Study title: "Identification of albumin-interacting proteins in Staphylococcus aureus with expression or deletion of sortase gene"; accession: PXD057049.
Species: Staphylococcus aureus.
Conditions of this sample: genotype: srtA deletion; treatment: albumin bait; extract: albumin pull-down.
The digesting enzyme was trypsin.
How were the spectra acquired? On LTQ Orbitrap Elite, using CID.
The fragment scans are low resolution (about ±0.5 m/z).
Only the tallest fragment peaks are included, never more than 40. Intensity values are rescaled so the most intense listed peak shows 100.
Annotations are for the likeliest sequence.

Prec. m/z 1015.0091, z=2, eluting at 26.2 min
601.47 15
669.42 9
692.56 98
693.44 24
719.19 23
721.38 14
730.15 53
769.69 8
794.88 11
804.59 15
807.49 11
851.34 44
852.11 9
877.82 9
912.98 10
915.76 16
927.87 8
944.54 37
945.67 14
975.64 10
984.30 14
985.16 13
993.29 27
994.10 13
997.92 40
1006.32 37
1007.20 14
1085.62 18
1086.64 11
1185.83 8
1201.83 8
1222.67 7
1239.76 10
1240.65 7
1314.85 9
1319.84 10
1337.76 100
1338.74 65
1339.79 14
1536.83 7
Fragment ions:
ion	m/z
y6	692.56
y7	807.49
y8	944.54
y10	1201.83
y10++	601.47
y12++	730.15
y14++	851.34
y15++	915.76
b9	1085.62
b10	1222.67
b11	1337.76
b11++	669.42
prec-H2O++	1006.32
y6 13C	693.44
y8 13C	945.67
b9 13C	1086.64
b11 13C	1338.74
Proposed sequence: AQEIEQETRHDVVAFTR - 0.99
Chemical formula: C86H137N27O30
Theoretical neutral mass: 2028.0025 Da
Matched intensity: 65%
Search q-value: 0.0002
Protein's organism: Staphylococcus aureus
Measured neutral mass: 2028.004 Da